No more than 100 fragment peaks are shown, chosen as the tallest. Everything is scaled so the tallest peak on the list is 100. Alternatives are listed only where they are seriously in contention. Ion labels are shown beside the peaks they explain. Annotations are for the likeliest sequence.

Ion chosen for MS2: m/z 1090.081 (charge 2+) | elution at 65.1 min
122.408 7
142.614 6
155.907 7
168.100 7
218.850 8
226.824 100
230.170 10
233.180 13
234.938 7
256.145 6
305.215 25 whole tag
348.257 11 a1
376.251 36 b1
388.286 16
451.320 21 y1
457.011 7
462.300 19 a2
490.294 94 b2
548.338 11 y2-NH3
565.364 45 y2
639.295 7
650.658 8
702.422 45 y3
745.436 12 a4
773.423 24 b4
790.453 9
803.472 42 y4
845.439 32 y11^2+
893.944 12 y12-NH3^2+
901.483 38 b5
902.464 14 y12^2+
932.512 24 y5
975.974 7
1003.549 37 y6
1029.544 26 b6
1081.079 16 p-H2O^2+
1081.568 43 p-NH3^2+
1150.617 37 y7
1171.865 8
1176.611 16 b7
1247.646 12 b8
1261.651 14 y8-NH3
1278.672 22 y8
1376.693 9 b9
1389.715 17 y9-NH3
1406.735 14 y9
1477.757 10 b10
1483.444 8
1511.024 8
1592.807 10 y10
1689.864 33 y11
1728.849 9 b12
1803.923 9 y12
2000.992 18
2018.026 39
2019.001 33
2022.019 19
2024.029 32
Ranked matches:
1. (tmtpro)-ANPWQQFAETHNK(tmtpro) (prob. 99%)
Modified residues: a TMTpro tag on the N-terminus and a TMTpro tag on K13; Matched intensity: 68%; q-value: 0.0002; Precursor neutral mass: 2178.147 Da

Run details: The proteins were cleaved with trypsin. Run on Orbitrap Fusion Lumos.